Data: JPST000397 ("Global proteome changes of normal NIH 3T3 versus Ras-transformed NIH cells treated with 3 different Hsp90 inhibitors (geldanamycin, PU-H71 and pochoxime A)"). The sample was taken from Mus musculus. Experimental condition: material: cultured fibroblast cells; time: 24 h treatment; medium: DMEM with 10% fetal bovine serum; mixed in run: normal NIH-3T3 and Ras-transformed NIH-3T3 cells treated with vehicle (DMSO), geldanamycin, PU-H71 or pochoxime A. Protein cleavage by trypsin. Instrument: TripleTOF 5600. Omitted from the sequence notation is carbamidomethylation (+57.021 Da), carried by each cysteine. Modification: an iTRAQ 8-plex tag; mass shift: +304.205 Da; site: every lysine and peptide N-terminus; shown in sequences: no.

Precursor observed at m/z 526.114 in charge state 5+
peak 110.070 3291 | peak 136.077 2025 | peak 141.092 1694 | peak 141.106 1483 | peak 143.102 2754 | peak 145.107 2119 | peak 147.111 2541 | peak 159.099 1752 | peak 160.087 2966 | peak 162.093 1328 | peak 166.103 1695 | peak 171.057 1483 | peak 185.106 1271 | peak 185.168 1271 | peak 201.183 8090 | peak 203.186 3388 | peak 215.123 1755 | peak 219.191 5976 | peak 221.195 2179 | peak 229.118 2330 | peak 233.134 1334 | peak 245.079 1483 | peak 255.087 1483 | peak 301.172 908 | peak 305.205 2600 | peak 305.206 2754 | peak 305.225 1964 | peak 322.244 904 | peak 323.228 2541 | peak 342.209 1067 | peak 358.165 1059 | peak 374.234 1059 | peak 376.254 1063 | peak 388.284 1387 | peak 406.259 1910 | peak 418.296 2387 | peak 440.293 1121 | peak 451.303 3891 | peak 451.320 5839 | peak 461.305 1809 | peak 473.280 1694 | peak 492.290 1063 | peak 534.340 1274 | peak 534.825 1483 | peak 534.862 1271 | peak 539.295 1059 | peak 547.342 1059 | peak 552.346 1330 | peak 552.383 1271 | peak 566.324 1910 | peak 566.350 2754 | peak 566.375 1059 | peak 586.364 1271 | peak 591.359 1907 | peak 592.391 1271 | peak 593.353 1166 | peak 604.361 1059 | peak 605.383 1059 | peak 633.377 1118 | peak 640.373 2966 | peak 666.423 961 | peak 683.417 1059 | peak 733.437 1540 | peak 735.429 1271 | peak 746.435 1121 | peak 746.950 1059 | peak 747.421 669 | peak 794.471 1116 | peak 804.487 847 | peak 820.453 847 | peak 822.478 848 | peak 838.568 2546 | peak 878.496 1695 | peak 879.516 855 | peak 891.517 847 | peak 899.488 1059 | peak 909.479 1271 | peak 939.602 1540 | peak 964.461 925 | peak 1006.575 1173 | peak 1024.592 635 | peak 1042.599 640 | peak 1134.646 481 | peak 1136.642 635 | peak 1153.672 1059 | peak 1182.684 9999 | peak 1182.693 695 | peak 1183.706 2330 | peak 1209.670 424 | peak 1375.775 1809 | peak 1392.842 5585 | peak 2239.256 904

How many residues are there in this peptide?
Residue count: 15.

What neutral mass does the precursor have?
2625.534 Da; that is (m/z − 1.00728) times 5.

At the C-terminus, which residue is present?
The residue is lysine (K).

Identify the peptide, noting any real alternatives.
TKTENPLVLIDEVDK, very strong

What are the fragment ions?
451.320: y1; 566.350: y2; 794.471: y4; 909.479: y5; 406.259: b1; 838.568: b2; 939.602: b3; 534.825: b4²⁺; 1182.693: b5; 640.373: b6²⁺; 1392.842: b7; 461.305: b3-H2O²⁺

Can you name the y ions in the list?
y1, y2, y4 and y5.

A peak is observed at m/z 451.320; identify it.
The signal at m/z 451.320 is annotated y1: the last residue (K), charge 1+.

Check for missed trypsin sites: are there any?
The count is 1, after K2.